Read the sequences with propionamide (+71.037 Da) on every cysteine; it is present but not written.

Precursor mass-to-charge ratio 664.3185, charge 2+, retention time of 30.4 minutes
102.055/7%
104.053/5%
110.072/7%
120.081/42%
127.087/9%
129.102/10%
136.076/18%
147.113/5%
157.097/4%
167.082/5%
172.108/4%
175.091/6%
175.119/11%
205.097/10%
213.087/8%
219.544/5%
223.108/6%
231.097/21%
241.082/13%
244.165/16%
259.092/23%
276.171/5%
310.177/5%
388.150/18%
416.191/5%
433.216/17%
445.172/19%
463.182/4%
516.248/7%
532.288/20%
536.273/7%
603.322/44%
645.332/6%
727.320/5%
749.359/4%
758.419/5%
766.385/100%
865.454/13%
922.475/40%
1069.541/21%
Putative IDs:
1. EEFGVYAVNSGR	very high, 99%
Monoisotopic mass: 1326.6204 Da; Mass error: +1.5 ppm; Share of listed intensity explained: 80%; Bond coverage: 8 of 11; Measured neutral mass: 1326.622 Da
Annotated peaks: a_1 at 102.055, immonium F at 120.081, int(GV-CO) at 129.102, immonium Y at 136.076, int(GV) at 157.097, y_1 at 175.119, int(FG) at 205.097, a_2 at 231.097, b_2-H2O at 241.082, b_2 at 259.092, b_3-H2O at 388.150, y_4-NH3 at 416.191, y_4 at 433.216, b_4-H2O at 445.172, b_4 at 463.182, y_5 at 532.288, y_6 at 603.322, y_7-NH3 at 749.359, y_7 at 766.385, y_8 at 865.454, y_9 at 922.475, y_10 at 1069.541

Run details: Digestion protease: trypsin. Instrument: Q Exactive.